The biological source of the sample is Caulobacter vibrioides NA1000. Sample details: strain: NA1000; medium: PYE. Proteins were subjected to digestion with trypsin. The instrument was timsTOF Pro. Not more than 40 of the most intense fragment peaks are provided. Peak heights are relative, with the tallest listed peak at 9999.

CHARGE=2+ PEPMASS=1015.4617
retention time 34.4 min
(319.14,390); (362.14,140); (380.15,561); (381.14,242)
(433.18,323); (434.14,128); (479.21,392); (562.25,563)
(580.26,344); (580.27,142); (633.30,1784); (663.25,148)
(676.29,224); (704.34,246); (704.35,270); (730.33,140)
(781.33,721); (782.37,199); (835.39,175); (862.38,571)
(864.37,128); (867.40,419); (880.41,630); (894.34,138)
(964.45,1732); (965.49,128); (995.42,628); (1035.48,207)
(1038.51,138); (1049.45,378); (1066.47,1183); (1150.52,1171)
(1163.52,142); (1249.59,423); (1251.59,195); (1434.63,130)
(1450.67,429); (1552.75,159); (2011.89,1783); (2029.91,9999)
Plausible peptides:
  TYDVTNSVDAPYASINYH, probability 0.99
Modifications: none
Elemental formula: C90H128N22O32
Protein's organism: Caulobacter vibrioides
Specificity: one end was not made by the enzyme
Residues whose order the peaks leave open: T1-D3, N6-S7, S14-I15, Y17-H18
Peak assignments:
* 319.14 = y2+
* 362.14 = b3-H2O+
* 380.15 = b3+
* 433.18 = y3+
* 479.21 = b4+
* 562.25 = b5-H2O+
* 580.26 = b5+
* 633.30 = y5+
* 676.29 = b6-H2O+
* 704.34 = y6+
* 781.33 = b7+
* 862.38 = b8-H2O+
* 867.40 = y7+
* 880.41 = b8+
* 964.45 = y8+
* 995.42 = b9+
* 1035.48 = y9+
* 1049.45 = b10-NH3+
* 1066.47 = b10+
* 1150.52 = y10+
* 1163.52 = b11+
* 1249.59 = y11+
* 1450.67 = y13+
* 2029.91 = p+